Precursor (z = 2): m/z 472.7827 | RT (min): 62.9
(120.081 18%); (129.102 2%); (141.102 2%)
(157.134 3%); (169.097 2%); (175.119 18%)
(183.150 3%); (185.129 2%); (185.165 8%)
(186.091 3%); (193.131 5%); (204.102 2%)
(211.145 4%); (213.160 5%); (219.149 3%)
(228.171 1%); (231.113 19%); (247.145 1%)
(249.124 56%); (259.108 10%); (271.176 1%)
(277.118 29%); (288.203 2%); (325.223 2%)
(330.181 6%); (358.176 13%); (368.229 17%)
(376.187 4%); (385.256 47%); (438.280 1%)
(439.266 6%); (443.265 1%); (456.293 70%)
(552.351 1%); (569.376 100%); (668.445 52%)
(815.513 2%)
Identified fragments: y1 175.119 | y2 288.203 | y3 385.256 | y4 456.293 | y5 569.376 | y6 668.445 | y7 815.513 | b2 277.118 | b3 376.187 | y2-NH3 271.176 | y3-NH3 368.229 | y4-H2O 438.280 | y4-NH3 439.266 | y5-NH3 552.351 | b2-H2O 259.108 | b3-H2O 358.176 | a2 249.124 | int AP-CO 141.102 | int LA-CO 157.134 | int AP 169.097 | int PL-CO 183.150 | int LA 185.129 | int VL-CO 185.165 | int PL 211.145 | int VL 213.160 | int FV-CO 219.149 | int FV 247.145 | imm(F) 120.081
Proposed sequence: EFVLAPLR, probability 99%
Formula: C45H73N11O11; Calculated monoisotopic mass: 943.5491 Da; Share of listed intensity explained: 92%; Bonds covered: 7 of 7; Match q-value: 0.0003; Protein match: 2-amino-4-hydroxy-6-hydroxymethyldihydropteridine diphosphokinase (folK, A0A857DGN1); Position in protein: 121-128; Species: Dehalobacter restrictus; Order taken from the database: none

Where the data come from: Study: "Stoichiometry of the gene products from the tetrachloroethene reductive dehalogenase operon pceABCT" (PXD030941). Source species: Dehalobacter restrictus. Digestion was done with trypsin. Instrument used: Orbitrap Exploris 480. Fragmentation used: HCD.